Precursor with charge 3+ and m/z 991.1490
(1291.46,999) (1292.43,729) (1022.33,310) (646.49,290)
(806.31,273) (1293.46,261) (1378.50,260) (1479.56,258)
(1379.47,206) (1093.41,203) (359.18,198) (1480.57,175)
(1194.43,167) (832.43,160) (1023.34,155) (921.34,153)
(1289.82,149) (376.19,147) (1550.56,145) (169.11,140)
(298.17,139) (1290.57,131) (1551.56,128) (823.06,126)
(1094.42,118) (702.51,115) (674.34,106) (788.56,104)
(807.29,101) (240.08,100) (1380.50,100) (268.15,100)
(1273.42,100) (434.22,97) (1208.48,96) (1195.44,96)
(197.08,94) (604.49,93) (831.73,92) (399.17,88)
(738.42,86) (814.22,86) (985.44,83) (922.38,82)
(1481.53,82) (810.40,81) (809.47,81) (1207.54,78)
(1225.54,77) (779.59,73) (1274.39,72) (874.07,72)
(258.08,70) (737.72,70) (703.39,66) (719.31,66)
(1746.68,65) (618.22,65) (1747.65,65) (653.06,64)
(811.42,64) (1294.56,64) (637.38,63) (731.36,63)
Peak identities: 240.08 b2-18, 258.08 b2, 359.18 y3, 376.19 b3-18, 618.22 y6, 646.49 y13(2+), 674.34 b6-17, 719.31 y7, 731.36 y15-18(2+), 737.72 b14-18(2+), 788.56 b15-18(2+), 806.31 y8, 807.29 y8 M+1, 809.47 b7-18, 810.40 b7-17, 832.43 b16-17(2+) or b16-18(2+), 874.07 y18(2+), 921.34 y9, 922.38 y9 M+1, 985.44 precursor-18(3+), 1022.33 y10, 1023.34 y10 M+1, 1093.41 y11, 1094.42 y11 M+1, 1194.43 y12, 1195.44 y12 M+1, 1207.54 b11-18, 1208.48 b11-17, 1225.54 b11, 1273.42 y13-18, 1274.39 y13-18 M+1, 1289.82 y26(2+), 1291.46 y13, 1292.43 y13 M+1, 1378.50 y14, 1379.47 y14 M+1, 1479.56 y15, 1480.57 y15 M+1, 1550.56 y16, 1551.56 y16 M+1, 1746.68 y18, 1747.65 y18 M+1
Candidate: QEK(+8)PAEK(+8)PAETPVATSPTATDSTSGDSSR(+10)
Estimated confidence: almost certain
Modified residues: a heavy SILAC label on K3, a heavy SILAC label on K7 and a heavy SILAC label on R29
Formula: C102[13C]18H197N27[15N]8O51
Theoretical neutral mass: 2970.4264 Da
Precursor mass error: -0.4 ppm
Intensity explained: 76%
Protein: UV excision repair protein RAD23 homolog B (RAD23B, P54727)
Position in protein: 145-173

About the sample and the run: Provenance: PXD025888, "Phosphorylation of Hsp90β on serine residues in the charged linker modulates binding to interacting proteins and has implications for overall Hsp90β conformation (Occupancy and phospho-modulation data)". In terms of species, the sample is from Homo sapiens. The spectra were recorded on Orbitrap Fusion. Low-resolution MS/MS; allow 0.5 m/z on fragment masses.